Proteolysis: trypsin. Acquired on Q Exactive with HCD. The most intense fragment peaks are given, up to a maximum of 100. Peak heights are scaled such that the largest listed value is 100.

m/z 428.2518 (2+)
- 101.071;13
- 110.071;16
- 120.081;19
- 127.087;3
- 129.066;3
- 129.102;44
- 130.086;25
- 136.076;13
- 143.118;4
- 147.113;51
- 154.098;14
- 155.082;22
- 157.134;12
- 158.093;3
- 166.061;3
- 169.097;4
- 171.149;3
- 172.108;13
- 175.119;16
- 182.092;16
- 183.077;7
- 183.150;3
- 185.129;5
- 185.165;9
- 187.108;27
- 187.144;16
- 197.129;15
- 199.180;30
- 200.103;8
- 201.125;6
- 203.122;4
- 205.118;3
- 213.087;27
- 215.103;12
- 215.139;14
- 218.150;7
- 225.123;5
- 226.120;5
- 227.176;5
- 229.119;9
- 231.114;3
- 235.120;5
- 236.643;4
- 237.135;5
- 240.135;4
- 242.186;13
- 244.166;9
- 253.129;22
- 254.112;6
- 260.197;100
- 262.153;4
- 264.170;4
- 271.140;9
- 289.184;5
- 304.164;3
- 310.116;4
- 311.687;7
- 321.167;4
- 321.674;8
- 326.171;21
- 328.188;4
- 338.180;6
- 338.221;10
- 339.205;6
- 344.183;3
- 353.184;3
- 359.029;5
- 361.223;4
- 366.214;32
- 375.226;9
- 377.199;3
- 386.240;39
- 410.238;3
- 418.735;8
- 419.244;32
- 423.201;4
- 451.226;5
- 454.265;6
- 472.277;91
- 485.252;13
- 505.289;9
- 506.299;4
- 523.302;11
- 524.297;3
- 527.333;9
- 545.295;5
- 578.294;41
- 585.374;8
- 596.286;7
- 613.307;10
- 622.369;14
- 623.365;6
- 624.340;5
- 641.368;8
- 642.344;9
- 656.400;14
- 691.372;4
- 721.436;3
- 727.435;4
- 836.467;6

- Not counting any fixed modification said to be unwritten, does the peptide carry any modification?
  No, none.

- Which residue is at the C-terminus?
  K, lysine.

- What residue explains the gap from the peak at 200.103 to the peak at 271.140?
  Gap of 71.037 observed, consistent with residue mass 71.037 for alanine (A).

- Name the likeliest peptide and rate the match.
  1) QAALPDLK | 0.99

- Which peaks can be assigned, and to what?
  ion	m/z
a1	101.071
y1-H2O	129.102
y1-NH3	130.086
y1	147.113
int(AL-CO)	157.134
a2	172.108
b2-H2O	182.092
b2-NH3	183.077
int(AL)	185.129
b2	200.103
int(DL-CO)	201.125
int(PD)	213.087
int(DL)	229.119
y4++	236.643
y2-H2O	242.186
b3-H2O	253.129
b3-NH3	254.112
y2	260.197
b3	271.140
int(LPD)	326.171
b4-H2O	366.214
y3	375.226
prec-H2O++	419.244
y4-H2O	454.265
y4	472.277
b6-H2O	578.294
y6	656.400
b7-H2O	691.372
y7	727.435